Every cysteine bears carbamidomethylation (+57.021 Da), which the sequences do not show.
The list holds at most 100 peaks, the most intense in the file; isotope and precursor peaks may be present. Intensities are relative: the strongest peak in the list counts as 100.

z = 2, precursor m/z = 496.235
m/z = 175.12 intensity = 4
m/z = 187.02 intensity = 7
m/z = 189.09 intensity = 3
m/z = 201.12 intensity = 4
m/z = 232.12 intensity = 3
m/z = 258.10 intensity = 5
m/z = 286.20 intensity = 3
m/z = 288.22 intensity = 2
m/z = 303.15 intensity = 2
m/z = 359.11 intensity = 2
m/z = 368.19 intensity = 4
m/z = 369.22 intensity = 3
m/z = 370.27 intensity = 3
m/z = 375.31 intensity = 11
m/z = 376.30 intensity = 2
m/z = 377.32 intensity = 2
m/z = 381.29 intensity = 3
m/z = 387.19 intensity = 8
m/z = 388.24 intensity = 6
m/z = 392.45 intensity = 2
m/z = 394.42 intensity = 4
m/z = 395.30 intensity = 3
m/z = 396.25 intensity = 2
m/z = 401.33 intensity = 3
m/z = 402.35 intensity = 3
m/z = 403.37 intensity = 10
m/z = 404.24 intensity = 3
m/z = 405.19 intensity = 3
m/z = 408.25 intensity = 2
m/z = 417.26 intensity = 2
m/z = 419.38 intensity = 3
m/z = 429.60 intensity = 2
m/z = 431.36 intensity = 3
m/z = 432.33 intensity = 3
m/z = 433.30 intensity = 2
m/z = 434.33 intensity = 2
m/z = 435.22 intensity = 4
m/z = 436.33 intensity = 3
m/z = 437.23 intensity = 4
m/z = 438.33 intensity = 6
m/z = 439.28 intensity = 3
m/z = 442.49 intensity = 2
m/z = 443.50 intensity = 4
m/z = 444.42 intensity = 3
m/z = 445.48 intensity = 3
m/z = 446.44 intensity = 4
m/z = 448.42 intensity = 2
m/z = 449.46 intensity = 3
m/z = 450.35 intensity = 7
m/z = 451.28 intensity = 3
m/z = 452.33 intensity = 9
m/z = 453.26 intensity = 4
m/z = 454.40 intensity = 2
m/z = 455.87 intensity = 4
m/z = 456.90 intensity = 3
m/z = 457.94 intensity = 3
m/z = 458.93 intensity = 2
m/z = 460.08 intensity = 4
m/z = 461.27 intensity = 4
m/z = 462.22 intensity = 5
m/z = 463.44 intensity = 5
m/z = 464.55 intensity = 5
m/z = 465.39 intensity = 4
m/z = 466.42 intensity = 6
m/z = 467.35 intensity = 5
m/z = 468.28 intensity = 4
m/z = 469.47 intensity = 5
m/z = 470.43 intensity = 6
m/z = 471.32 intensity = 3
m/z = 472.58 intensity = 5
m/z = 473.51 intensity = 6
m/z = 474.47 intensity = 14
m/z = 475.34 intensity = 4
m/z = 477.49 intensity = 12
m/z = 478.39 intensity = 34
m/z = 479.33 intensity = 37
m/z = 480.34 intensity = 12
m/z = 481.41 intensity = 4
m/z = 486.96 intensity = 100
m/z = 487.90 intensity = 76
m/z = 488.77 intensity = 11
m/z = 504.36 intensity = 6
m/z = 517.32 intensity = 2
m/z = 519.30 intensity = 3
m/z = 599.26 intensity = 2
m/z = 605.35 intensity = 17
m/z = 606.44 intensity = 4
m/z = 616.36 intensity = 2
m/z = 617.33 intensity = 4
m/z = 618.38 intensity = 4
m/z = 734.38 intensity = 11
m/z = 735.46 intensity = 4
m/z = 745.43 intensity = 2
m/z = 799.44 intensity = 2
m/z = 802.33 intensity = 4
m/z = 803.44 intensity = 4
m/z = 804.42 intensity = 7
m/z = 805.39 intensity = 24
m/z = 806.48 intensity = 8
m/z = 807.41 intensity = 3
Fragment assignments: 175.12 = y1 | 288.22 = y2 | 375.31 = y3 | 504.36 = y4 | 605.35 = y5 | 734.38 = y6 | 805.39 = y7 | 403.37 = y7(2+) | 187.02 = b2 | 258.10 = b3 | 387.19 = b4 | 617.33 = b6 | 599.26 = b6-H2O | 486.96 = prec-H2O(2+) | 376.30 = y3 iso1 | 606.44 = y5 iso1 | 735.46 = y6 iso1 | 806.48 = y7 iso1
Candidate: GEAETESIR - firm
Modifications: none
Chemical formula: C39H66N12O18
Calculated mass: 990.4618 Da
Cleavages seen: 7 of 8
Neutral mass: 990.455 Da
Stretches of unproven order: G1-E2

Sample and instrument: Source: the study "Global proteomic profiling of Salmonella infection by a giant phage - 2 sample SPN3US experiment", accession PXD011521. Peptides were generated by digestion with trypsin. Spectrometer: LTQ Orbitrap Velos. Expect fragment mass errors of up to 0.5 m/z.